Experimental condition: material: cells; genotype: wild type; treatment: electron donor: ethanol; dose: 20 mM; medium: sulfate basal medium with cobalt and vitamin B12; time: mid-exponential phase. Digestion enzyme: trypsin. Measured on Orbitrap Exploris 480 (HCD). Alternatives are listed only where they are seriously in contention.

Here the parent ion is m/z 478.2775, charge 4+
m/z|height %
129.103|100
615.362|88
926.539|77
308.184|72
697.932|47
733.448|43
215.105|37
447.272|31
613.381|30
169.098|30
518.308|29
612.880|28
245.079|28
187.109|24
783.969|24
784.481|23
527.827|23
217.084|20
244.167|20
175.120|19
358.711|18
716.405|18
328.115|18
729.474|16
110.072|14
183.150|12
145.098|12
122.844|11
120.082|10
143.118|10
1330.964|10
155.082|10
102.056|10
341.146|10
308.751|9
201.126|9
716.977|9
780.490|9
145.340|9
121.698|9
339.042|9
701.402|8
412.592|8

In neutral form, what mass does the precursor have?
From (m/z − 1.00728) × 4 we get 1909.081 Da.

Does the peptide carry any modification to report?
Modifications to report: none.

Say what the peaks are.
imm E (102.056); int. PA (169.098); y1 (175.120); a2 (187.109); b2 (215.105); int. DE-28 (217.084); int. DE (245.079); y6^2+ (308.184); y7^2+ (358.711); y4 (447.272); y5 (518.308); y10^2+ (527.827); y12^2+ (612.880); y12^2+ isotope (613.381); y6 (615.362); y14^2+ (697.932); y7 (716.405); y15^2+ (733.448); y16^2+ (783.969); y9 (926.539)

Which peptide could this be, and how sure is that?
VDETAGIGIKPITPAGSKR (prob. 99%)

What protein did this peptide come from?
isocitrate dehydrogenase (NADP(+)) (C3Y92_12950, A0A4P6HM41, Solidesulfovibrio carbinolicus), residues 161 to 179.

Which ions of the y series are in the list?
y1, y4, y5, y6, y7, y9, y10, y12, y14, y15 and y16.

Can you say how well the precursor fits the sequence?
A theoretical m/z of 478.2731 puts the error at +9.2 ppm.

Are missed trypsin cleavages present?
Cleavage did not occur after K18; the total is 1.